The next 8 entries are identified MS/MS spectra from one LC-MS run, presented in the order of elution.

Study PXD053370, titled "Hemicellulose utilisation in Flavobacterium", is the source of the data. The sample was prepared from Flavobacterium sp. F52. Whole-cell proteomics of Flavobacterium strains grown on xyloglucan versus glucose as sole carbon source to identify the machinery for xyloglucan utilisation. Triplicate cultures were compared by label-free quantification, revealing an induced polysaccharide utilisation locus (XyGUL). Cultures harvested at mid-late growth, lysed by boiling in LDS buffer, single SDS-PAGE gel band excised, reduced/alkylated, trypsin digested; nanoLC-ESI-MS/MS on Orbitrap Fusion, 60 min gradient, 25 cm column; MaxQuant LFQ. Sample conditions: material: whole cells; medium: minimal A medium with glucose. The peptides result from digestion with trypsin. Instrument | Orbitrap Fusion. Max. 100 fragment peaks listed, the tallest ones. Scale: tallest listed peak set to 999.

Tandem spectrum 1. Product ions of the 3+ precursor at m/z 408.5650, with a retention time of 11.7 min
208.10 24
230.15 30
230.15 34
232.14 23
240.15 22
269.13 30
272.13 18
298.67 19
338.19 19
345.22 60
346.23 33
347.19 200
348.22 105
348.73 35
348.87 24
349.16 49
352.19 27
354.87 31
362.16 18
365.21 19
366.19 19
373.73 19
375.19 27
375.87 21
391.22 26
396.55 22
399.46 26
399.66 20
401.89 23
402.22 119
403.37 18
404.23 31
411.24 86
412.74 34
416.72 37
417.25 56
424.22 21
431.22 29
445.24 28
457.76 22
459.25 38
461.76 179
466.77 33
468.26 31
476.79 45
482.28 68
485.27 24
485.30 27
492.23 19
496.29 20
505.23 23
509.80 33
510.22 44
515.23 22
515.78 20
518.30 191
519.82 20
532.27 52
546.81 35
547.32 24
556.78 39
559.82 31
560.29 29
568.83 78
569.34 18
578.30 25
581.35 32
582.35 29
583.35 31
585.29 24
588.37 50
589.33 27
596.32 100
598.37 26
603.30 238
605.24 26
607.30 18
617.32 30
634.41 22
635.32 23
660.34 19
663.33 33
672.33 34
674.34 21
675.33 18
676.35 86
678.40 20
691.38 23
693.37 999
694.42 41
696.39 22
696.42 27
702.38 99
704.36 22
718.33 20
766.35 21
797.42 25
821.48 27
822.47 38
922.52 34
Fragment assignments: 232.14: y2+ +GR | 345.22: y3+ +I | 482.28: y4+ +H | 596.32: y5+ +N | 298.67: y5++ | 693.37: y6+ +P | 347.19: y6++ | 821.48: y7+ +K | 411.24: y7++ | 922.52: y8+ +T | 461.76: y8++ | 518.30: y9++ +L | 568.83: y10++ +T | 676.35: y6-NH3+ | 509.80: y9-NH3++ | 559.82: y10-H2O++ | 431.22: b8-H2O++ | 230.15: int TK | 349.16: int PNH
Best hit: STLTKPNHIGR (99%)
Modified residues: none | Precursor error: -4.1 ppm | Measured neutral mass: 1222.673 Da

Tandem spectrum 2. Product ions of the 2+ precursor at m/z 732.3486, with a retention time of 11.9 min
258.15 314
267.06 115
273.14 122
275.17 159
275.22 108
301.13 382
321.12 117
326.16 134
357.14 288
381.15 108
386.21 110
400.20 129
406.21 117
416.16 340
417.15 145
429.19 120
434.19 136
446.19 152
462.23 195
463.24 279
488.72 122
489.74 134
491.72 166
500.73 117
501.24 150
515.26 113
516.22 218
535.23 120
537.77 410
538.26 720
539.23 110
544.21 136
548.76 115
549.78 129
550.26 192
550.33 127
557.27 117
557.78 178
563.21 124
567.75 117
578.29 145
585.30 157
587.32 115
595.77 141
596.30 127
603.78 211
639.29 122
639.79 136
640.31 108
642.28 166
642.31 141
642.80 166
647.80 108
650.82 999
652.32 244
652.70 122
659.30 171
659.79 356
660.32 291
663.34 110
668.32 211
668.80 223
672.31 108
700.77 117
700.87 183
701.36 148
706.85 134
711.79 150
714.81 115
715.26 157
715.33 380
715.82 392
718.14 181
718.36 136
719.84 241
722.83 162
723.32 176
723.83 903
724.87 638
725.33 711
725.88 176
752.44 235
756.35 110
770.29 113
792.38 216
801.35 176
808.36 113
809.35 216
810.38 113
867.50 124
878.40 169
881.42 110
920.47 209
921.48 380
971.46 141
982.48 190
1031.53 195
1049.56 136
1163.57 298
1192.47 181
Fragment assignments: 275.17: y2+ +QK | 406.21: y3+ +M | 463.24: y4+ +G | 550.26: y5+ +S | 663.34: y6+ +L | 792.38: y7+ +E | 1163.57: y10+ +DQK | 650.82: y11++ +H | 301.13: b2+ +YH | 416.16: b3+ +D | 544.21: b4+ +Q | 672.31: b5+ +K | 801.35: b6+ +E | 501.24: b8++ +LS | 659.30: b11++ +GMQ | 258.15: y2-NH3+ | 1031.53: y9-NH3+ | 642.31: y11-NH3++ | 273.14: a2+ | 516.22: a4+ | 723.83: parent-NH3++ | 381.15: int HDQ
Best hit: YHDQKELSGMQK (99%)
Modified residues: none | Precursor error: -3.3 ppm | Measured neutral mass: 1462.683 Da

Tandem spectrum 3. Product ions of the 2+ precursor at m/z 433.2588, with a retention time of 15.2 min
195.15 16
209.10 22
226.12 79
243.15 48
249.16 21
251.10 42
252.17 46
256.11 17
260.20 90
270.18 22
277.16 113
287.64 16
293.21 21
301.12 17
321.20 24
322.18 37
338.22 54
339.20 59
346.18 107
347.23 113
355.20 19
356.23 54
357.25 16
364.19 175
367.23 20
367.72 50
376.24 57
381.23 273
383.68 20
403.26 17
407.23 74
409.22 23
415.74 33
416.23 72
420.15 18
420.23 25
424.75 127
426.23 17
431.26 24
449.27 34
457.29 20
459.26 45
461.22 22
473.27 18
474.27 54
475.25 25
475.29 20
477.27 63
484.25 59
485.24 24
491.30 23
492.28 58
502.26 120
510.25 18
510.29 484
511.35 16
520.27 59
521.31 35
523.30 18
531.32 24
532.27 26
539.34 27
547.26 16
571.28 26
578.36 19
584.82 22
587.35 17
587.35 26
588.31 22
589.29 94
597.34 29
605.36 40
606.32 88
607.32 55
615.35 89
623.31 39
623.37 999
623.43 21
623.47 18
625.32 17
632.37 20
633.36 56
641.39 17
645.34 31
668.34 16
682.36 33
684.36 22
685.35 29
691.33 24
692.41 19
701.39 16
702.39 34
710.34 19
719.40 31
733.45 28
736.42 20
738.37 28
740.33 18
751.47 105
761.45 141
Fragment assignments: 260.20: y2+ +LK | 347.23: y3+ +S | 510.29: y4+ +Y | 623.37: y5+ +L | 751.47: y6+ +K | 376.24: y6++ | 243.15: b2+ +NK | 356.23: b3+ +L | 606.32: b5+ +YS | 492.28: y4-H2O+ | 605.36: y5-H2O+ | 367.23: y6-H2O++ | 367.72: y6-NH3++ | 226.12: b2-NH3+ | 338.22: b3-H2O+ | 339.20: b3-NH3+ | 502.26: b4-NH3+ | 588.31: b5-H2O+ | 589.29: b5-NH3+ | 702.39: b6-NH3+ | 424.75: parent-NH3++ | 249.16: int LY-CO | 277.16: int LY | 346.18: int LYS-H2O | 364.19: int LYS | 477.27: int LYSL
Best hit: NKLYSLK (98%)
Modified residues: none | Precursor error: -4.4 ppm | Measured neutral mass: 864.503 Da

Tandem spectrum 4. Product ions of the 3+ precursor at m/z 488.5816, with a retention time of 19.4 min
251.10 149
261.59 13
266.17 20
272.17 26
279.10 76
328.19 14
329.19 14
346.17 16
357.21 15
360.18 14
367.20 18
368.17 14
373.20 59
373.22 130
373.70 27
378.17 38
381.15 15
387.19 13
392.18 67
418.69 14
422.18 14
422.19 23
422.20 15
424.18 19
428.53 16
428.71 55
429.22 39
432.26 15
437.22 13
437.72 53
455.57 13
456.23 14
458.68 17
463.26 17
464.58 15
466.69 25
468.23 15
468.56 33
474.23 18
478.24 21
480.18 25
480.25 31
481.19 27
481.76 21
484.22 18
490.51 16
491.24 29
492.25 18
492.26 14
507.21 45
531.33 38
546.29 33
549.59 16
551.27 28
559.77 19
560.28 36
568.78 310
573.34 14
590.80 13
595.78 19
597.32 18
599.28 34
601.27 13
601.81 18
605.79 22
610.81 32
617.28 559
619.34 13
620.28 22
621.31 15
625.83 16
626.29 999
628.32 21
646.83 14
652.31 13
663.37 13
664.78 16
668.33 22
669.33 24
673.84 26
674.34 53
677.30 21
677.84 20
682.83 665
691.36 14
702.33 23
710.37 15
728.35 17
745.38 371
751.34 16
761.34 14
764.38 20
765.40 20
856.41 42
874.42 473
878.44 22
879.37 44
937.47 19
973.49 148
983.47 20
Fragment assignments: 272.17: y2+ +PR | 474.23: y4+ +DS | 973.49: y8+ | 568.78: y9++ +Y | 626.29: y10++ +D | 682.83: y11++ +L | 328.19: b3+ +VLD | 491.24: b4+ +Y | 478.24: y8-H2O++ | 559.77: y9-H2O++ | 617.28: y10-H2O++ | 673.84: y11-H2O++ | 392.18: int LDY
Best hit: VLDYIEKEDSPR (95%)
Modified residues: none | Precursor error: -5.1 ppm | Measured neutral mass: 1462.723 Da

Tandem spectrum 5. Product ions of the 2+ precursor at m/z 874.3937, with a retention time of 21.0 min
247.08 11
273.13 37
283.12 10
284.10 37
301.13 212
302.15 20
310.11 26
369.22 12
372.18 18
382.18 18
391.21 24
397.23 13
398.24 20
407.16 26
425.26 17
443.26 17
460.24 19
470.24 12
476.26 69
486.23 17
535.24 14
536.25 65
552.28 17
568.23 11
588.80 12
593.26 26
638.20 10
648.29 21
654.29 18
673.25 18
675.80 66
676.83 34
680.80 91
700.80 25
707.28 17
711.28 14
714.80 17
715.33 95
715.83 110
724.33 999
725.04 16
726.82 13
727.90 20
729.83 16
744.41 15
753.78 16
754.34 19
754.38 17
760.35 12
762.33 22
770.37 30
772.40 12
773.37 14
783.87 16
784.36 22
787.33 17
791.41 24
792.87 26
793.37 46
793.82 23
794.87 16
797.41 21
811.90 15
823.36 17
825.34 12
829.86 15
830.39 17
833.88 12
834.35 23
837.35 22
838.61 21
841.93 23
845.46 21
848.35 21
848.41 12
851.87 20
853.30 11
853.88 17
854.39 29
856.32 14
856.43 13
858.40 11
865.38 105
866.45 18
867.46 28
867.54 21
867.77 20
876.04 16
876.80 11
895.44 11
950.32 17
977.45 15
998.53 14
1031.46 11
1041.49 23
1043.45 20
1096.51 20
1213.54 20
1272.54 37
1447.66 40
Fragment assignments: 476.26: y4+ | 754.34: y6+ +YD | 1041.49: y9+ +TSV | 1213.54: y11+ +GD | 675.80: y12++ +H | 1447.66: y13+ +P | 724.33: y13++ | 301.13: b2+ +YH | 535.24: b4+ +PH | 707.28: b6+ +GD | 1272.54: b11+ | 787.33: b14++ +AMV | 715.33: y13-H2O++ | 715.83: y13-NH3++ | 784.36: y14-NH3++ | 283.12: b2-H2O+ | 273.13: a2+ | 865.38: parent-H2O++ | 302.15: int AMV | 310.11: int HGD | 407.16: int PHGD
Best hit: YHPHGDTSVYDAMVR (99%)
Modified residues: none | Precursor error: -3.2 ppm | Measured neutral mass: 1746.773 Da

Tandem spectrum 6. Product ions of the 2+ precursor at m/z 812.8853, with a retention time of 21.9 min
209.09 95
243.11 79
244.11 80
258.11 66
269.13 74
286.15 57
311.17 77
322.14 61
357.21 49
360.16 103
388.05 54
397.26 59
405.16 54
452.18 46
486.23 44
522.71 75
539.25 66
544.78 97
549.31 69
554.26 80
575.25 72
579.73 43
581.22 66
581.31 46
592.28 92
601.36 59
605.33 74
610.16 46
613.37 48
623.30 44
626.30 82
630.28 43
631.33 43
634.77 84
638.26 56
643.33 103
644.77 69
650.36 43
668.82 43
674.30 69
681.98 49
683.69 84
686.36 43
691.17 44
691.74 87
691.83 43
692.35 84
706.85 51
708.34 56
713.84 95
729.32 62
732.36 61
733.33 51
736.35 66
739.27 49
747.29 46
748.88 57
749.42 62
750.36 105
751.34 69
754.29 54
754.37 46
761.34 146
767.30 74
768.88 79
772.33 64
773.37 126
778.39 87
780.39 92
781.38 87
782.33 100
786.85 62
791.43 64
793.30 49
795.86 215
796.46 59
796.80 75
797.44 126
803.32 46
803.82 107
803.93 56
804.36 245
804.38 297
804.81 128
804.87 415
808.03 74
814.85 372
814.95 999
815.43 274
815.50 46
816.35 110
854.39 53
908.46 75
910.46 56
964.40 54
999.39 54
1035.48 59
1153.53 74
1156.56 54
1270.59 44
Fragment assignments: 554.26: y4+ | 854.39: y6+ +HY | 691.83: y11++ | 243.11: b2+ +NQ | 908.46: b8+ | 626.30: y10-H2O++ | 754.37: b7-NH3+ | 1270.59: b11-NH3+ | 804.38: parent-NH3++ | 804.87: parent-NH3++ iso1
Best hit: NQLNTSIHYDTYR (90%)
Modified residues: none | Precursor error: -5.0 ppm | Measured neutral mass: 1623.756 Da

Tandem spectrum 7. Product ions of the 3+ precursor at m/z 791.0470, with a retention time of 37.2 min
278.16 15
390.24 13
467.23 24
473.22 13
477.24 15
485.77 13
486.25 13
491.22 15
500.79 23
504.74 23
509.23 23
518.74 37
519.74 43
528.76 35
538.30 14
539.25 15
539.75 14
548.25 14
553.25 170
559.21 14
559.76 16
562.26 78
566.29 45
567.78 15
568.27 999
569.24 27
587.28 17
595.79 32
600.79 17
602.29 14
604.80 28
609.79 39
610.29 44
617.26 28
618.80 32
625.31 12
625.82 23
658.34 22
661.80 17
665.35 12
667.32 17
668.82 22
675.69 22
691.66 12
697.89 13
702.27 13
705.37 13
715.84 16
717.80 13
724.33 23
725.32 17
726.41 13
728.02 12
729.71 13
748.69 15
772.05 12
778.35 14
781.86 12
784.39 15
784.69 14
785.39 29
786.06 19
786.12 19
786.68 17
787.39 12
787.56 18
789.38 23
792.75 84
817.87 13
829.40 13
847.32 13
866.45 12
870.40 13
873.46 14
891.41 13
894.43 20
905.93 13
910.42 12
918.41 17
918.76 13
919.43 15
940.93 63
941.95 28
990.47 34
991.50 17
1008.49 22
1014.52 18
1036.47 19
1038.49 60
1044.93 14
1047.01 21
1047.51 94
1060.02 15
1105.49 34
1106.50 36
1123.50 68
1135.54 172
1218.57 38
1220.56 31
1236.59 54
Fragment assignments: 1038.49: y9+ | 519.74: y9++ | 1135.54: y10+ +P | 568.27: y10++ | 467.23: b4+ | 566.29: b5+ +V | 1036.47: b9+ | 518.74: b9++ | 1123.50: b10+ +S | 562.26: b10++ | 1236.59: b11+ +I | 618.80: b11++ | 667.32: b12++ +P | 715.84: b13++ +P | 559.76: y10-NH3++ | 1105.49: b10-H2O+ | 553.25: b10-H2O++ | 1218.57: b11-H2O+ | 609.79: b11-H2O++ | 538.30: a5+ | 610.29: b11-H2O++ iso1 | 1106.50: b10-H2O+ iso1
Best hit: LDTHVYSGYSIPPNYDSMIAK (90%)
Modified residues: none | Precursor error: -0.4 ppm | Measured neutral mass: 2370.119 Da

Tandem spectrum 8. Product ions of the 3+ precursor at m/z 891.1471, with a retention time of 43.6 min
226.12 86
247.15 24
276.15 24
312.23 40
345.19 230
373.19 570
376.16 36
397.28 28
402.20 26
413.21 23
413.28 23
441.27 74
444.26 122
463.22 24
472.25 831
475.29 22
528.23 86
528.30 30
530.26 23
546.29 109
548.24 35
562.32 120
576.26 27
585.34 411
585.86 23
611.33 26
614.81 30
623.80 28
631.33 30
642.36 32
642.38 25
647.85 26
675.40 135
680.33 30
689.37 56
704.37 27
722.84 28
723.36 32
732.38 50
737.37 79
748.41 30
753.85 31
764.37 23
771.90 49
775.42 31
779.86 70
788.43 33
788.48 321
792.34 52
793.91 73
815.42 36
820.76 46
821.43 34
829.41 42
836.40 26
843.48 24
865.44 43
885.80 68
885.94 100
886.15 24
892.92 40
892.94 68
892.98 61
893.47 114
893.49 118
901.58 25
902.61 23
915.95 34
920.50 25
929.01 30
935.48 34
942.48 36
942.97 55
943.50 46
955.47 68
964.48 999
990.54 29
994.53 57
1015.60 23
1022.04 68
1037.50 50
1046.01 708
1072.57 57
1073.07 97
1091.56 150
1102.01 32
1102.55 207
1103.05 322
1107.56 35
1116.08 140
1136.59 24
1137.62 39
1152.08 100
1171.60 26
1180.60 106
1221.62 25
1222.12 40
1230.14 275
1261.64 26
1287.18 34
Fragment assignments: 475.29: y4+ | 562.32: y5+ +S | 675.40: y6+ +I | 788.48: y7+ +I | 901.58: y8+ +I | 1015.60: y9+ +N | 893.49: y16++ | 929.01: y17++ +A | 1022.04: y19++ +GE | 1072.57: y20++ +T | 1116.08: y21++ +S | 1180.60: y22++ +E | 1230.14: y23++ +V | 312.23: b3+ +VIV | 441.27: b4+ +E | 528.30: b5+ +S | 815.42: b8+ +TGE | 1136.59: b11+ +AHI | 771.90: b15++ | 885.94: b17++ +NN | 942.48: b18++ +I | 920.50: y17-NH3++ | 1107.56: y21-NH3++ | 1171.60: y22-H2O++ | 1221.62: y23-NH3++ | 611.33: b6-H2O+ | 413.28: a4+ | 376.16: int FNN | 942.97: b18++ iso1 | 1073.07: y20++ iso1 | 1222.12: y23-NH3++ iso1
Best hit: VIVESTGEAHISATFNNIIISLTNK (99%)
Modified residues: none | Precursor error: -1.3 ppm | Measured neutral mass: 2670.419 Da